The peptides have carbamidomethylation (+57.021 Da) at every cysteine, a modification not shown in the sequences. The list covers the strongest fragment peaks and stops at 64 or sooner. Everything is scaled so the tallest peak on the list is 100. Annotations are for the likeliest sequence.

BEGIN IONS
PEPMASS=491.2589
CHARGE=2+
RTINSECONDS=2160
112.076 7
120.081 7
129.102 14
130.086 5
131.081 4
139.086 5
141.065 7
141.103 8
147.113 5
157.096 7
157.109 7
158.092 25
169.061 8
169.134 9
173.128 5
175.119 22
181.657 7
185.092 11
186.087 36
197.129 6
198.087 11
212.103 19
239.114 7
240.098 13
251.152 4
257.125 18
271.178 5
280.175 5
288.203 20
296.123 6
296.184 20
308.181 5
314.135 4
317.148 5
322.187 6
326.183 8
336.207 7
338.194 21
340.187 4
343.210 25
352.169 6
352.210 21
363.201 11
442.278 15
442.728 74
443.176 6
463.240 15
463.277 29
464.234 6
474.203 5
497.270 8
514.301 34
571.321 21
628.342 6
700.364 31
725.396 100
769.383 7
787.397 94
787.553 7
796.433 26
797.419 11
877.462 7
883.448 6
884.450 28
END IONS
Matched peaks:
725.396 → y6
186.087 → b2
514.301 → y4
796.433 → y7
158.092 → a2
175.119 → y1
288.203 → y2
257.125 → b3
240.098 → b3-NH3
363.201 → y6^2
169.061 → b2-NH3
497.270 → y4-NH3
157.109 → y1-H2O
239.114 → b3-H2O
628.342 → y5
271.178 → y2-NH3
340.187 → internal PEL
Rank 1: NAAPNPELR
Match confidence: firm
Modifications: none; Elemental formula: C41H68N14O14; Monoisotopic mass: 980.5039 Da; Share of listed intensity explained: 35%; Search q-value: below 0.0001; Protein: Probable helicase HelY (helY, P9WMR1); Residues: 878-886; Organism: Mycobacterium tuberculosis; Precursor neutral mass: 980.503 Da; Order taken from the database: N1-A2, P6-E7

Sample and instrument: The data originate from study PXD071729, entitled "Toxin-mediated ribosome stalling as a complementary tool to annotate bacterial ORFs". The specimen is from Mycobacterium tuberculosis H37Rv. Proteolysis was carried out with trypsin. Analysis was carried out on Orbitrap Eclipse.